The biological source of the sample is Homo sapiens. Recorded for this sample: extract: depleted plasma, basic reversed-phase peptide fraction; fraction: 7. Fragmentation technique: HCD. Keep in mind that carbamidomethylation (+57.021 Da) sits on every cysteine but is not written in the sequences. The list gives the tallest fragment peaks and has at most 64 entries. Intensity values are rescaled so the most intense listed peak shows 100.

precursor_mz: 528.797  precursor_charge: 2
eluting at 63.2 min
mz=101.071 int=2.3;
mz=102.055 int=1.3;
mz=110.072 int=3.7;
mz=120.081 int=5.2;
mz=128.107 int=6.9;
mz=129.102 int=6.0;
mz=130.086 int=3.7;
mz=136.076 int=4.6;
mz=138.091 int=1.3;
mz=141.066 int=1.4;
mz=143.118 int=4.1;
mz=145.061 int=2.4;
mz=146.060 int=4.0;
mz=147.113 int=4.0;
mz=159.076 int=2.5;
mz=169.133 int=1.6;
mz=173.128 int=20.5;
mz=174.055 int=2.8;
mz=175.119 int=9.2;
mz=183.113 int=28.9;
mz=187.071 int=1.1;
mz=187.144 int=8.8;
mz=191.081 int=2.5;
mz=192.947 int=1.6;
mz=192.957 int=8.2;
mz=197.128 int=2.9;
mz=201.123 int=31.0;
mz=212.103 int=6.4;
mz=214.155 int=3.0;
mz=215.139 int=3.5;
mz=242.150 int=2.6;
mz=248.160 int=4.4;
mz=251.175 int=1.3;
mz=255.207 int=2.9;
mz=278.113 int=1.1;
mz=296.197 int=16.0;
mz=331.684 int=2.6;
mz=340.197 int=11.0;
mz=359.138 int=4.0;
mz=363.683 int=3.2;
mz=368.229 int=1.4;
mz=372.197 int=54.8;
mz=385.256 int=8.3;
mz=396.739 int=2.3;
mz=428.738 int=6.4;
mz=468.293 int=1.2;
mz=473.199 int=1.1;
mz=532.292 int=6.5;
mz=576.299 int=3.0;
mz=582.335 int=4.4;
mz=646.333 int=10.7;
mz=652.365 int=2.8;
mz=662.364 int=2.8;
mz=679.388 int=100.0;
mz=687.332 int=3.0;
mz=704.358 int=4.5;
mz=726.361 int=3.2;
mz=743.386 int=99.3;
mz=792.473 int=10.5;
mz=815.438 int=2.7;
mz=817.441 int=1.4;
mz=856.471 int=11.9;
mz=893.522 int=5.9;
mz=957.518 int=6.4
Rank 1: VTIPNM[+15.9949]PIR
P(correct): 99%
Formula: C46H81N13O13S
Share of listed intensity explained: 81%
Source protein: Adiponectin (ADIPOQ, Q15848)
Precursor neutral mass: 1055.579 Da
Order taken from the database: P7-I8
Marked peaks:
175.119  y1
385.256  y3
532.292  y4
646.333  y5
743.386  y6
372.197  y6++
856.471  y7
428.738  y7++
957.518  y8
201.123  b2
368.229  y3-NH3
468.293  y4-CH4SO
582.335  y5-CH4SO
679.388  y6-CH4SO
726.361  y6-NH3
340.197  y6-CH4SO++
363.683  y6-NH3++
792.473  y7-CH4SO
396.739  y7-CH4SO++
893.522  y8-CH4SO
183.113  b2-H2O
296.197  b3-H2O
173.128  a2
187.144  int TI-CO
197.128  int TI-H2O
212.103  int PN
215.139  int TI
359.138  int PNM[+15.9949]